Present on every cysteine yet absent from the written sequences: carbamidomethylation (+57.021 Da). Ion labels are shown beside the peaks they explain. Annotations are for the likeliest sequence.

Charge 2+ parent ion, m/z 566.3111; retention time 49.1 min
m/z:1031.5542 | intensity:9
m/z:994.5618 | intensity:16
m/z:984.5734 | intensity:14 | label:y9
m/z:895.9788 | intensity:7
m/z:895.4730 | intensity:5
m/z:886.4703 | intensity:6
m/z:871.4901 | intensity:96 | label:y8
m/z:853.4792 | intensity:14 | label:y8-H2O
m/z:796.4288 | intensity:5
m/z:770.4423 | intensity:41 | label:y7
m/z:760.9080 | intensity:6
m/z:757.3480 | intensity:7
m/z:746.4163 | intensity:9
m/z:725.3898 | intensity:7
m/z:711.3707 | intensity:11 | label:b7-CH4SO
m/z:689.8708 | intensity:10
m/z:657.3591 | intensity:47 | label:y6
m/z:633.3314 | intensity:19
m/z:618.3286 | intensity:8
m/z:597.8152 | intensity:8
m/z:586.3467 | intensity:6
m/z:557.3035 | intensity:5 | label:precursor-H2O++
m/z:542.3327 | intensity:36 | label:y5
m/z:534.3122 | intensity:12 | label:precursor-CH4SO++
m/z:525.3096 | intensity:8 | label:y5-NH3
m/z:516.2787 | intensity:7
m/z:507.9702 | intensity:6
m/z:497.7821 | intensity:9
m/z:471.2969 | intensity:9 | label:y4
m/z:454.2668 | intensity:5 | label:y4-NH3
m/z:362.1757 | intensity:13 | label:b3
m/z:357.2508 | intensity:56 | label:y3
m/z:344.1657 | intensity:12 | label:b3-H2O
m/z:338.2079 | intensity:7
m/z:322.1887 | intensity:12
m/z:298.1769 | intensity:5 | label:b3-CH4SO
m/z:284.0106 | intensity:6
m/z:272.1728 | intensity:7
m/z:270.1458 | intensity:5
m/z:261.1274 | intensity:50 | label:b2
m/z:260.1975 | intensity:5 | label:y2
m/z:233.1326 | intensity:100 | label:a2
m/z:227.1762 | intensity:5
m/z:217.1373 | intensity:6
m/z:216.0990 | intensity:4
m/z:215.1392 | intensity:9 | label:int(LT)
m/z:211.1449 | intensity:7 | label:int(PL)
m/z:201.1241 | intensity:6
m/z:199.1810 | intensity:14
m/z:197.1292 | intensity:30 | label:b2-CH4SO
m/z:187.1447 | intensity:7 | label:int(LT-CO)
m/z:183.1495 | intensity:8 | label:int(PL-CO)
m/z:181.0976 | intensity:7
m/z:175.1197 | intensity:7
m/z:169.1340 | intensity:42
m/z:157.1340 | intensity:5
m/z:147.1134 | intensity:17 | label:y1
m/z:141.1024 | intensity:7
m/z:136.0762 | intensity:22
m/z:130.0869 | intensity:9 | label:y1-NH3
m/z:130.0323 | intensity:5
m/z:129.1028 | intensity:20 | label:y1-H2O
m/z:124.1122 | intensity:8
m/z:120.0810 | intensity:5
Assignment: M(+15.99)LTLDANPLK
P(correct): 99%
Formula: C49H86N12O16S
Calculated monoisotopic mass: 1130.6005 Da
Error: +6.3 ppm
Bond coverage: 9 of 9
Measured neutral mass: 1130.608 Da

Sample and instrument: In terms of species, the sample is from Homo sapiens. Protease for the digest: trypsin. Fragmentation = HCD.